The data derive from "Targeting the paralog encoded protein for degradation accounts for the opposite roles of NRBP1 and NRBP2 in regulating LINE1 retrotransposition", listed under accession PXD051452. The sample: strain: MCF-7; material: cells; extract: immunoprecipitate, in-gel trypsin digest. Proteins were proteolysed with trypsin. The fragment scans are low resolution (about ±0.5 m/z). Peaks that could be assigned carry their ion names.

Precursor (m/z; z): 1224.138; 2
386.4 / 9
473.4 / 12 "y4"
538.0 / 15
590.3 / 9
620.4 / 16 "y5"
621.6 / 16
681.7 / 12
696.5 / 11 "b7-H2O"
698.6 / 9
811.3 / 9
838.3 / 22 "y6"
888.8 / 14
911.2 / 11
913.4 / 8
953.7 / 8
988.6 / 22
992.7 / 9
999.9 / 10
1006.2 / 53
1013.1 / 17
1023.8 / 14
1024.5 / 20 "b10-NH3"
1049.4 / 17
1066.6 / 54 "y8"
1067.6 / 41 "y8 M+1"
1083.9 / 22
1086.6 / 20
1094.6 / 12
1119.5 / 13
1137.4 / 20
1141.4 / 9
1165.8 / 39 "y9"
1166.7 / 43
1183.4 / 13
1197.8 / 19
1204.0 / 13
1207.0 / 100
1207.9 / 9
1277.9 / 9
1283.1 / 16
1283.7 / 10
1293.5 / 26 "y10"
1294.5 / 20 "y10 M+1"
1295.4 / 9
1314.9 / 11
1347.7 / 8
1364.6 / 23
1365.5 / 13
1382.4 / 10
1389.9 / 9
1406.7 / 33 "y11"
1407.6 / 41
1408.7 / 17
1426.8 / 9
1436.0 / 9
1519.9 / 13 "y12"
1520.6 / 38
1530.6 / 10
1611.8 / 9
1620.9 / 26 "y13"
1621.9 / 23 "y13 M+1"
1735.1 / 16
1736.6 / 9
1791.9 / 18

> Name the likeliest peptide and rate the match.
QLAQDTGLTILQVNNW(+31.99)FINAR
How sure: fairly confident, 90%
Other contenders: none close